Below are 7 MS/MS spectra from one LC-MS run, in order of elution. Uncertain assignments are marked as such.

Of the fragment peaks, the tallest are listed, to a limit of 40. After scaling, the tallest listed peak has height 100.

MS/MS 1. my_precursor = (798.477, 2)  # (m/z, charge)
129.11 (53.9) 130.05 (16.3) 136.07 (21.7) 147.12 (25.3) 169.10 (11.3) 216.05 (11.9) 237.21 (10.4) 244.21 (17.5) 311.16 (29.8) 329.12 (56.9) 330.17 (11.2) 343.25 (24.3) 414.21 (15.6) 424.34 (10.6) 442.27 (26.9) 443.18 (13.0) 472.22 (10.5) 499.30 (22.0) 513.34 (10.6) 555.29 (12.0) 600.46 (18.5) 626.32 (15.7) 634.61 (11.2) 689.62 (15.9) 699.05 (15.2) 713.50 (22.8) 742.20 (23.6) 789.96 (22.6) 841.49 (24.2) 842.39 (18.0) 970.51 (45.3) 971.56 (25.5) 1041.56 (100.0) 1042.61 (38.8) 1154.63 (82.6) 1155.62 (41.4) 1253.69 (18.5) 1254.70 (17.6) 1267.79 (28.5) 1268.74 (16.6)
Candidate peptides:
  LSQILAEQLTRPVK | 99%
Peak annotations: 147.12 [y1 +K], 343.25 [y3 +PV], 499.30 [y4 +R], 600.46 [y5 +T], 713.50 [y6 +L], 841.49 [y7 +Q], 970.51 [y8 +E], 1041.56 [y9 +A], 1154.63 [y10 +L], 1267.79 [y11 +I], 634.61 [y11^2+], 742.20 [y13^2+ +SQ], 329.12 [b3 +LSQ], 442.27 [b4 +I], 555.29 [b5 +L], 626.32 [b6 +A], 1253.69 [b11], 129.11 [y1-H2O], 689.62 [y12-H2O^2+], 311.16 [b3-H2O], 424.34 [b4-H2O], 414.21 [a4], 971.56 [y8 iso1], 1042.61 [y9 iso1], 1155.62 [y10 iso1], 1254.70 [b11 iso1], 1268.74 [y11 iso1]

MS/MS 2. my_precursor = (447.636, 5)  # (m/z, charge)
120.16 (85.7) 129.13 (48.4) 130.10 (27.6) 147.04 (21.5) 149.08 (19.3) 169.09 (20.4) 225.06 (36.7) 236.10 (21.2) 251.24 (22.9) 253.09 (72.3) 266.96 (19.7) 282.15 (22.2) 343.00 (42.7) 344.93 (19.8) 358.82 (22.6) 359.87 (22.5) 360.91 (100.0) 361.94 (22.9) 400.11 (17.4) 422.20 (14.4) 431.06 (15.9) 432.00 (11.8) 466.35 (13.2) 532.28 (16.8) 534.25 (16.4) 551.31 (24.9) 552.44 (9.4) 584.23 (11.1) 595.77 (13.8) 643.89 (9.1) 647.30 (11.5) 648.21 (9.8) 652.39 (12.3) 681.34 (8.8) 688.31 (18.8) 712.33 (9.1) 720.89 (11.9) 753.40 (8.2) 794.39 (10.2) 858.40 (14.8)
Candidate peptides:
  FDHPALLHLGFQGLHEFQK | 99%
Peak annotations: 147.04 [y1 +K], 422.20 [y3 +FQ], 688.31 [y5 +HE], 858.40 [y7 +GL], 595.77 [y10^2+ +GFQ], 652.39 [y11^2+ +L], 720.89 [y12^2+ +H], 400.11 [b3 +FDH], 681.34 [b6 +PAL], 794.39 [b7 +L], 466.35 [b8^2+ +H], 129.13 [y1-H2O], 534.25 [y4-NH3], 551.31 [y4 or b10^2+], 120.16 [immonium F]

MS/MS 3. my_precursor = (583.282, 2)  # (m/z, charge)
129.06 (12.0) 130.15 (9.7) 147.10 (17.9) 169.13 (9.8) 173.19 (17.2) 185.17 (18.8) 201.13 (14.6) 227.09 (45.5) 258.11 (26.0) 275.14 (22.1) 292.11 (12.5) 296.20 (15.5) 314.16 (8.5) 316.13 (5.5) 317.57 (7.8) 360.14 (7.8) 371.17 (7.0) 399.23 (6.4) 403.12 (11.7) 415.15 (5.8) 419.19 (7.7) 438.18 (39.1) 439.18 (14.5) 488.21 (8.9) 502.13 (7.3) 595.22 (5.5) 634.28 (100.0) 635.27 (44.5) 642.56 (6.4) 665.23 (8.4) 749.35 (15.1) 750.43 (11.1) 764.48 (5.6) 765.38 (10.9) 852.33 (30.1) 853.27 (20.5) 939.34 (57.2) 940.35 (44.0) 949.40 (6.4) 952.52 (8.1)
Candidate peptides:
  [Acetyl]-ALSCDPVYQK | 99%
Peak annotations: 147.10 [y1 +K], 275.14 [y2 +Q], 438.18 [y3 +Y], 634.28 [y5 +PV], 317.57 [y5^2+], 749.35 [y6 +D], 852.33 [y7 +C], 939.34 [y8 +S], 227.09 [b2 +[Acetyl]-AL], 314.16 [b3 +S], 129.06 [y1-H2O], 258.11 [y2-NH3], 296.20 [b3-H2O], 399.23 [b4-H2O], 439.18 [y3 iso1], 635.27 [y5 iso1], 853.27 [y7 iso1], 940.35 [y8 iso1]

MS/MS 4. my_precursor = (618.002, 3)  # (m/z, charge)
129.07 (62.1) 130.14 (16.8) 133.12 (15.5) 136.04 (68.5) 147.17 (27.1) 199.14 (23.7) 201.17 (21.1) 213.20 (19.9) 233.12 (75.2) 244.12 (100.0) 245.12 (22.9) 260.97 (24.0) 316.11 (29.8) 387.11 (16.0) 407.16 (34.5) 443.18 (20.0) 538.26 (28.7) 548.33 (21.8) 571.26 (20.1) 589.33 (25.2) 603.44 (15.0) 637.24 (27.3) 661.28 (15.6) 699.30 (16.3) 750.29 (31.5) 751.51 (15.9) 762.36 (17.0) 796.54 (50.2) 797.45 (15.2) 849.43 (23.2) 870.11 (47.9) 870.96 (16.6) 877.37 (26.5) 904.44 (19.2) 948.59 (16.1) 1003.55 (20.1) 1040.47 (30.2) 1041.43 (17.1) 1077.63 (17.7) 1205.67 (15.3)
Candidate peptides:
  IFDEAAKEVVLVMYPK | 99%
Peak annotations: 147.17 [y1 +K], 244.12 [y2 +P], 407.16 [y3 +Y], 538.26 [y4 +M], 637.24 [y5 +V], 750.29 [y6 +L], 849.43 [y7 +V], 948.59 [y8 +V], 1077.63 [y9 +E], 1205.67 [y10 +K], 603.44 [y10^2+], 796.54 [y14^2+], 870.11 [y15^2+ +F], 260.97 [b2 +IF], 904.44 [b8], 1003.55 [b9 +V], 129.07 [y1-H2O], 233.12 [a2], 136.04 [immonium Y]

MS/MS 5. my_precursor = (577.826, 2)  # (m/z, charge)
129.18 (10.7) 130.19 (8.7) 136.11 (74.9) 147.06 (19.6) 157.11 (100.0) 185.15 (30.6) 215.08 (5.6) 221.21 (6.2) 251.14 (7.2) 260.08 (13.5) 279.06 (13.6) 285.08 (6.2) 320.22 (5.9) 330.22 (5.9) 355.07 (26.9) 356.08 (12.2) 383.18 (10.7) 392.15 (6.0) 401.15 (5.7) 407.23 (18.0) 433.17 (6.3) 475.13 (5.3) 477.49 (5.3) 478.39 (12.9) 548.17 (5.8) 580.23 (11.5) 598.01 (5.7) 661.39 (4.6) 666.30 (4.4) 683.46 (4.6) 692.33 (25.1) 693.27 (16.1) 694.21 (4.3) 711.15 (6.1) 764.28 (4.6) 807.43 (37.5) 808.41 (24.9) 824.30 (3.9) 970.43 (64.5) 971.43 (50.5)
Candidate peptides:
  ALYDLTAFLK | 99%
Peak annotations: 147.06 [y1 +K], 260.08 [y2 +L], 407.23 [y3 +F], 478.39 [y4 +A], 692.33 [y6 +LT], 807.43 [y7 +D], 970.43 [y8 +Y], 185.15 [b2 +AL], 129.18 [y1-H2O], 330.22 [b3-H2O], 157.11 [a2], 320.22 [a3], 136.11 [immonium Y], 808.41 [y7 iso1], 971.43 [y8 iso1]

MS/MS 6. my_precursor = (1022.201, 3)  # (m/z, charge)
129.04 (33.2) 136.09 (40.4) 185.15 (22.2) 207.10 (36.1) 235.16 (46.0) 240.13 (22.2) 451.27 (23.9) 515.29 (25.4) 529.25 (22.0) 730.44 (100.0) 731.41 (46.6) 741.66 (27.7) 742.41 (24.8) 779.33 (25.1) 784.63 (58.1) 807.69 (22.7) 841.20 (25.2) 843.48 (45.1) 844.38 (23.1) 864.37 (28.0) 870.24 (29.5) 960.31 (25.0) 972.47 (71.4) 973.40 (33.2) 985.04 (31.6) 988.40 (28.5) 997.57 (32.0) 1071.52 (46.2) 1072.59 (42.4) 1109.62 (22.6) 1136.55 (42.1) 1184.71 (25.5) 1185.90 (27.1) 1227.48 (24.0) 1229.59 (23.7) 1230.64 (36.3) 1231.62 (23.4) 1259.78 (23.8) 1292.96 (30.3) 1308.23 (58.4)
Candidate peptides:
  AYTDPFVQAEKPGLAYEIVELPTGSAGIK | 45%
  AYTDPFVQAEKPGLAYELVELPTGSAGIK | 45%
Mass alone cannot separate the I and L versions.
Peak annotations for the leading candidate: 730.44 [y8], 843.48 [y9 +L], 972.47 [y10 +E], 1071.52 [y11 +V], 1184.71 [y12 +I], 1136.55 [y22^2+], 1185.90 [y23^2+ +V], 235.16 [b2 +AY], 451.27 [b4 +TD], 997.57 [b18^2+], 129.04 [y1-H2O], 515.29 [y6-NH3], 207.10 [a2], 136.09 [immonium Y], 731.41 [y8 iso1], 844.38 [y9 iso1], 973.40 [y10 iso1]

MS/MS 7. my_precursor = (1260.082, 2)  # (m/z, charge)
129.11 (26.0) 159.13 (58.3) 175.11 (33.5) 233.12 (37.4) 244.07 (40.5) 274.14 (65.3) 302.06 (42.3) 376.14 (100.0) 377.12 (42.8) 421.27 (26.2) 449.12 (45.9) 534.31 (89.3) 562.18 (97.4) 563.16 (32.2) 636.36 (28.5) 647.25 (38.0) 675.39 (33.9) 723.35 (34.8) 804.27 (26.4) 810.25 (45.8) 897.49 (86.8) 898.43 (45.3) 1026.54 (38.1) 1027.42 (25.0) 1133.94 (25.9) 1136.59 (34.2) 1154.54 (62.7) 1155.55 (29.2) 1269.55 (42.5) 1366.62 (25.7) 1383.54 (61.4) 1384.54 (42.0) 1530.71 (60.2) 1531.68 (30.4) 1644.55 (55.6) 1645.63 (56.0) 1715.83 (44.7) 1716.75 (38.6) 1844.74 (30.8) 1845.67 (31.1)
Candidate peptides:
  IFDWIEANFNDQESSSNTFVR | 99%
Peak annotations: 175.11 [y1 +R], 274.14 [y2 +V], 421.27 [y3 +F], 636.36 [y5 +NT], 723.35 [y6 +S], 810.25 [y7 +S], 897.49 [y8 +S], 1026.54 [y9 +E], 1154.54 [y10 +Q], 1269.55 [y11 +D], 1383.54 [y12 +N], 1530.71 [y13 +F], 1644.55 [y14 +N], 1715.83 [y15 +A], 1844.74 [y16 +E], 376.14 [b3 +IFD], 562.18 [b4 +W], 675.39 [b5 +I], 804.27 [b6 +E], 1136.59 [b9 +ANF], 1366.62 [y12-NH3], 233.12 [a2], 159.13 [immonium W], 563.16 [b4 iso1], 898.43 [y8 iso1], 1027.42 [y9 iso1], 1155.55 [y10 iso1], 1384.54 [y12 iso1], 1531.68 [y13 iso1], 1645.63 [y14 iso1], 1716.75 [y15 iso1], 1845.67 [y16 iso1]

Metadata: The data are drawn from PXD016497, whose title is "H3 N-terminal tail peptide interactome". Sample source (organism): Xenopus laevis. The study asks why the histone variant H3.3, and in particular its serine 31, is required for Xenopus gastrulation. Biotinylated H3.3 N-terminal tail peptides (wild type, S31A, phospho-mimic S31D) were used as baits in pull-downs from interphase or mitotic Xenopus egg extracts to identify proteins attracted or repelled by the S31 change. Proteolytic enzyme: trypsin. Acquired on Orbitrap Fusion with HCD. The fragment scans are low resolution (about ±0.5 m/z).